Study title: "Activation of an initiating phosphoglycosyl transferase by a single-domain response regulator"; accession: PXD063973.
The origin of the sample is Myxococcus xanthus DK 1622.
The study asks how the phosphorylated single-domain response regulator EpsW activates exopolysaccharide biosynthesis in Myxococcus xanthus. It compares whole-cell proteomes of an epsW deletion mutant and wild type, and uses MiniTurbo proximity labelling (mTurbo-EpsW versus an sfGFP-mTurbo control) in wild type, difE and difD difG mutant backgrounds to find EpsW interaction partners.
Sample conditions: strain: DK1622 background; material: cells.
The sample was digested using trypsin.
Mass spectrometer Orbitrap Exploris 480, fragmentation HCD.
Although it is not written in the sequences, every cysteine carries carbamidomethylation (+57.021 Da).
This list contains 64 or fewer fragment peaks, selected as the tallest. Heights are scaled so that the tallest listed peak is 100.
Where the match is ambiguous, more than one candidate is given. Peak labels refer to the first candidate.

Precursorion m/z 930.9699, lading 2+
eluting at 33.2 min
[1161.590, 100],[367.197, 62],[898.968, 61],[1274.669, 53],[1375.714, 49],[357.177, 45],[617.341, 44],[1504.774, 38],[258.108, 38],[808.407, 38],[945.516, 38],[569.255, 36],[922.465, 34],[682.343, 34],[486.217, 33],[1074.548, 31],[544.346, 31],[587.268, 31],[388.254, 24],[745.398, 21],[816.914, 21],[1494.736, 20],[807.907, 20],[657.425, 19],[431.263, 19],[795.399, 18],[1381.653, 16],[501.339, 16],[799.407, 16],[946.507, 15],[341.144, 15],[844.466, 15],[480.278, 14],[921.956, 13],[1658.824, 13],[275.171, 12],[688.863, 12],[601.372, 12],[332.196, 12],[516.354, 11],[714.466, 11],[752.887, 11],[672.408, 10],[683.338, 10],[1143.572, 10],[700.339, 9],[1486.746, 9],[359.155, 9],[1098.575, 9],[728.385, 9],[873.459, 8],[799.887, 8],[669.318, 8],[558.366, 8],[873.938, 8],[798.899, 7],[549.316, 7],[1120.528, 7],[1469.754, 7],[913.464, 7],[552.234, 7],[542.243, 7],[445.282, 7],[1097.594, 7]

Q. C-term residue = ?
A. That is lysine (K).

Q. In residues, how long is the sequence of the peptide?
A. Residues: 16.

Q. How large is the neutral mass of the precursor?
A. Result 1859.925 Da; calc: (m/z − 1.00728) × 2.

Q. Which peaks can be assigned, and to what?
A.
367.20	y3
480.28	y4
617.34	y5
745.40	y6
844.47	y7
945.52	y8
1074.55	y9
1161.59	y10
1274.67	y11
1375.71	y12
1504.77	y13
752.89	y13(2+)
816.91	y14(2+)
873.46	y15(2+)
357.18	b3
486.22	b4
587.27	b5
700.34	b6
1381.65	b12
1494.74	b13
728.39	y6-NH3
1143.57	y10-H2O
1486.75	y13-H2O
807.91	y14-H2O(2+)
808.41	y14-NH3(2+)
569.26	b5-H2O
682.34	b6-H2O
921.96	precursor-H2O(2+)
922.47	precursor-NH3(2+)
258.11	internal QE
341.14	internal QET-H2O
359.16	internal QET

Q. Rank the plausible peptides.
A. DIQETLSETVQHIYGK
Confidence in the match: very high, 99%
Could also be: -